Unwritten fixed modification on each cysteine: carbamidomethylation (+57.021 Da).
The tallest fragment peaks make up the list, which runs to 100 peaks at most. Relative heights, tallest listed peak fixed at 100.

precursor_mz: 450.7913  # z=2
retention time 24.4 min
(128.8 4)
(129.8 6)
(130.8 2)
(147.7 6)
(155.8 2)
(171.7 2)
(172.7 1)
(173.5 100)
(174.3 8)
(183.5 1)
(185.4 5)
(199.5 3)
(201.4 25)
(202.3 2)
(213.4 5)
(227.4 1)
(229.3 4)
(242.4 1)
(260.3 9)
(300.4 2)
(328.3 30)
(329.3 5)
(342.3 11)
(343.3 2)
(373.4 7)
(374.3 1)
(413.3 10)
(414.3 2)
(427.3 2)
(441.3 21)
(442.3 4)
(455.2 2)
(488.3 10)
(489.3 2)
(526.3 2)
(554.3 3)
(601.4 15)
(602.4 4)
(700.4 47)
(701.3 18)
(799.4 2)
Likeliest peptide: TVVIDLIK (prob. 0.99)
PTMs: none
Monoisotopic mass: 899.5692 Da
Precursor error: -1.2 ppm
Matched intensity: 65%
Backbone bonds with an ion: 6 of 7
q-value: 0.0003
Source protein: Replication factor C subunit 3 (RfC38, Q7KLW6)
Position in protein: 145-152
Neutral mass: 899.568 Da
Order not shown by the fragments: I7-K8
Explained peaks: a2 = 173.5, b2 = 201.4, y2 = 260.3, y3 = 373.4, y3 isotope = 374.3, b4 = 413.3, b4 isotope = 414.3, y4 = 488.3, y4 isotope = 489.3, y5 = 601.4, y5 isotope = 602.4, y6 = 700.4, y6 isotope = 701.3, y7 = 799.4

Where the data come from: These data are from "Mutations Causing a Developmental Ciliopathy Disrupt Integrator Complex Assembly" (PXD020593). The study's record names Drosophila melanogaster and Homo sapiens. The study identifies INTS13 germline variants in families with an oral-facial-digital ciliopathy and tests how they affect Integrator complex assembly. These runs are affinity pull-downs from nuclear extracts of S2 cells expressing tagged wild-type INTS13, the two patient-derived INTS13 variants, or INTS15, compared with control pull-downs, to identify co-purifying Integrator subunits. Recorded for this sample: strain: S2. Digested with trypsin. Spectrometer: Orbitrap Fusion. MS2 resolution: low (0.5 m/z tolerance).